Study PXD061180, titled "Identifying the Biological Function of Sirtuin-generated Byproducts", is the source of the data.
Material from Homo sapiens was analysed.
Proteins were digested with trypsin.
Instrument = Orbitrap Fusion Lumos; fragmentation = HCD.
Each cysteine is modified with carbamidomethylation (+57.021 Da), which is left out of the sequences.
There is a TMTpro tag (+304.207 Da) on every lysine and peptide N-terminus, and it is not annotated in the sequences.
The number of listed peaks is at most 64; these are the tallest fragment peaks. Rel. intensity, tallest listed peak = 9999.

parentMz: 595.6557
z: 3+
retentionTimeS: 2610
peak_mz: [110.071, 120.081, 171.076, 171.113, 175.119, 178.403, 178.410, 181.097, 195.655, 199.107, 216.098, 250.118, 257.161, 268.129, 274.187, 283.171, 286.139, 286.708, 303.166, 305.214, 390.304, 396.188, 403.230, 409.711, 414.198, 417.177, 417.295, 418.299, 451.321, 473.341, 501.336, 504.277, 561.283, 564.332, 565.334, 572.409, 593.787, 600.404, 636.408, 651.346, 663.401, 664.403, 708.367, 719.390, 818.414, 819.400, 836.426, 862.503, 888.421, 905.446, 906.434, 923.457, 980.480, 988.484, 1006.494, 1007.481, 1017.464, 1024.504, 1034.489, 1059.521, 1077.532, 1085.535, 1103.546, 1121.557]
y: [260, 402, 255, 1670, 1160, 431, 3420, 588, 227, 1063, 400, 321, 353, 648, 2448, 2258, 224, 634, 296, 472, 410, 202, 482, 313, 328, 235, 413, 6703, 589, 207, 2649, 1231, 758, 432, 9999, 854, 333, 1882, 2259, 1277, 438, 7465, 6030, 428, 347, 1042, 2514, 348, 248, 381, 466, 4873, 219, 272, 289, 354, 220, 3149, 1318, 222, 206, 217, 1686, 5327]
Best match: LM[+15.9949]VPTSQGFTEVR
Chance of being right: 0.99
Modifications: oxidation on M2
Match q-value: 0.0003
Protein match: Protein Niban 2 (NIBAN2, Q96TA1)
Position in protein: 350-362
Organism: Homo sapiens
Peak assignments: Imm-F at 120.08 | PT-CO internal at 171.11 | y1 at 175.12 | PT-H2O internal at 181.10 | PT internal at 199.11 | SQ internal at 216.10 | y2-NH3 at 257.16 | PTS-H2O internal at 268.13 | y2 at 274.19 | PTS internal at 286.14 | intact tag at 305.21 | a1 at 390.30 | y3 at 403.23 | y7-H2O 2+ at 409.71 | PTSQ internal at 414.20 | b1 at 418.30 | b2-CH4SO at 501.34 | y4 at 504.28 | y10 2+ at 561.28 | b2 at 565.33 | b3-CH4SO at 600.40 | a3 at 636.41 | y5 at 651.35 | b3 at 664.40 | y6 at 708.37 | y7-H2O at 818.41 | y7-NH3 at 819.40 | y7 at 836.43 | b5 at 862.50 | y8-H2O at 905.45 | y8-NH3 at 906.43 | y8 at 923.46 | y9-H2O at 1006.49 | y9-NH3 at 1007.48 | y9 at 1024.50 | y10-H2O at 1103.55 | y10 at 1121.56